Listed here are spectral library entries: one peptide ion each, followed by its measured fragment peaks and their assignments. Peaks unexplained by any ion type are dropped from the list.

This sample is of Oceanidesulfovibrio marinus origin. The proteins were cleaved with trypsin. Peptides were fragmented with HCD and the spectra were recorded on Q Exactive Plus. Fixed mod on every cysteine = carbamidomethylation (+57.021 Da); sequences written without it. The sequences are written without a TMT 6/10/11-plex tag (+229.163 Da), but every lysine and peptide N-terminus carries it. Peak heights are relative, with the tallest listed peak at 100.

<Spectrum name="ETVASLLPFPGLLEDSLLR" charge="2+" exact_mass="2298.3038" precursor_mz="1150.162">
<peak_mz>943.57 1356.75 830.48 488.32 630.37 717.40 559.33 812.47 359.21 1469.83 460.26 175.12 1112.63 230.17 1669.95 1742.00 1187.69 1740.99 603.34 802.48 1141.16 699.39 1582.92 331.22 531.33 1259.70 1941.11 625.32 732.39 1811.99 541.32 1339.74 1841.05 915.57 432.27 689.40 1840.06 1040.62 1015.57 845.48 268.17</peak_mz>
<h>100 99 58 46 37 37 35 25 23 22 22 19 17 14 12 11 11 9 9 9 8 8 7 7 6 5 4 4 4 4 3 3 3 3 3 2 2 2 2 2 2</h>
<label>"b7" "y12" "b6" "y4" "b4" "b5" "b3" "b6-H2O" "b1" "y13" "b2" "y1" "y10" "intact tag" "y15" "y16 M+1" "b9" "y16" "y5" "a6" "precursor-H2O²⁺" "b5-H2O" "y14" "a1" "a3" "y11" "y18" "PGLLED internal" "y6" "b15" "b3-H2O" "y12-NH3" "y17 M+1" "a7" "a2" "a5" "y17" "b8" "y9" "y7" "PGL internal"</label>
</Spectrum>
Reliability: high, 99%

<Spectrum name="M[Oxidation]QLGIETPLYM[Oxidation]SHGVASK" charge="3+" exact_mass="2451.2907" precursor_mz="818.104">
<peak_mz>797.10 796.77 690.43 376.27 230.17 534.34 110.07 414.25 463.31 136.08 633.41 1018.54 827.50 914.53 717.88 685.88 917.49 812.43 457.77 954.55 788.46 612.81</peak_mz>
<h>100 51 40 36 36 30 22 17 13 13 12 10 9 9 7 7 7 6 6 6 6 6</h>
<label>"precursor-CH4SO³⁺ M+1" "precursor-CH4SO³⁺" "y5" "y1" "intact tag" "y3" "imm H" "y6²⁺" "y2" "imm Y" "y4" "b7" "y6" "y7" "y11²⁺" "y11-CH4SO²⁺" "b6" "precursor-NH3³⁺" "y7²⁺" "b7-CH4SO" "b5" "y9²⁺"</label>
</Spectrum>
Reliability: high, 99%

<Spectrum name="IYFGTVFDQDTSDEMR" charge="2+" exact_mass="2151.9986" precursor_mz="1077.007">
<peak_mz>343.25 230.17 738.31 435.20 506.32 306.16 315.26 981.39 1172.62 653.39 175.12 910.52 1415.71 1810.76 811.45 1068.00 1500.63 1243.49 1647.70 710.41 1057.59 625.39 1096.42 1718.81 964.37 478.32 289.13 892.51 158.09 1443.60 853.33 1847.85 1343.56 637.26 1342.55 1300.67 245.08 1978.89 783.46 120.08 136.08</peak_mz>
<h>100 87 64 58 49 48 46 46 33 31 28 22 21 21 20 18 17 17 16 13 10 10 9 8 8 7 7 6 5 5 5 4 4 4 4 4 4 4 3 3 3</h>
<label>"b1" "intact tag" "y6" "y3" "b2" "y2" "a1" "y8" "b8" "b3" "y1" "b6" "b10" "y15" "b5" "precursor-H2O²⁺" "y13" "y10" "y14" "b4" "b7" "a3" "y9" "b13" "y8-NH3" "a2" "y2-NH3" "b6-H2O" "y1-NH3" "y12" "y7" "b14" "y11 M+1" "y5" "y11" "b9" "DE internal" "b15" "a5" "imm F" "imm Y"</label>
</Spectrum>
Reliability: high, 99%